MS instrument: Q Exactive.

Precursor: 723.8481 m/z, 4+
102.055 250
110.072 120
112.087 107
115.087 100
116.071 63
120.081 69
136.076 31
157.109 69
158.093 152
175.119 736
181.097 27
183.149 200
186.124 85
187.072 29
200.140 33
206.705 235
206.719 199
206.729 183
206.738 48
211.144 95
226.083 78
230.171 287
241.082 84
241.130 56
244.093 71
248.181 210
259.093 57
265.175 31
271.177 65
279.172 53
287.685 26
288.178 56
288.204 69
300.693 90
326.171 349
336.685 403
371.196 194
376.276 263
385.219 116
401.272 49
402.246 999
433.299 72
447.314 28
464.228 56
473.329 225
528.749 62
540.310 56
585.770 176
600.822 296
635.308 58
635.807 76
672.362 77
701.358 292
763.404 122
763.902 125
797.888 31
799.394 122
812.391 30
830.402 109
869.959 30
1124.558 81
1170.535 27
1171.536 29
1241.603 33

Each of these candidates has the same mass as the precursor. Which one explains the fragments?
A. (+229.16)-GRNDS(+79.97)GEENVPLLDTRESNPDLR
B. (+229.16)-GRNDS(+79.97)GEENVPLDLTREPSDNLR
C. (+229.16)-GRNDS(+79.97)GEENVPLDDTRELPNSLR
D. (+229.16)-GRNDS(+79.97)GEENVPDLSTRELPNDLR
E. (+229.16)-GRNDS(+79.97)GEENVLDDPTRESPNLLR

B. In terms of matched b and y ions, the counts are 9 for A, 11 for B, 8 for C, 8 for D and 8 for E.

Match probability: 0.99
Identified fragments: 402.246: y(3); 175.119: y(1); 336.685: b(4) 2+; 326.171: PLD internal; 600.822: y(10) 2+; 701.358: y(6); 230.171: tag ion; 102.055: immonium E; 183.149: PL-CO internal; 371.196: b(5)-H3PO4 2+; 585.770: b(9)-H3PO4 2+; 158.093: y(1)-NH3; 763.902: y(13) 2+ iso1; 763.404: y(13) 2+; 385.219: y(3)-NH3; 830.402: y(7); 112.087: immonium R-NH3; 211.144: PL internal; 241.082: EE-H2O internal; 226.083: EN-H2O internal; 672.362: b(4); 635.807: b(10)-H3PO4 2+ iso1; 244.093: EN internal; 157.109: y(1)-H2O; 288.204: y(2); 271.177: y(2)-NH3; 528.749: b(8)-H3PO4 2+; 635.308: b(10)-H3PO4 2+; 259.093: EE internal; 540.310: b(3)-NH3; 464.228: b(7)-H3PO4 2+; 279.172: b(3) 2+; 797.888: b(13)-H3PO4 2+; 812.391: y(7)-H2O; 869.959: y(15) 2+; 187.072: GE internal; 1171.536: b(9)-H3PO4 iso1; 1170.535: b(9)-H3PO4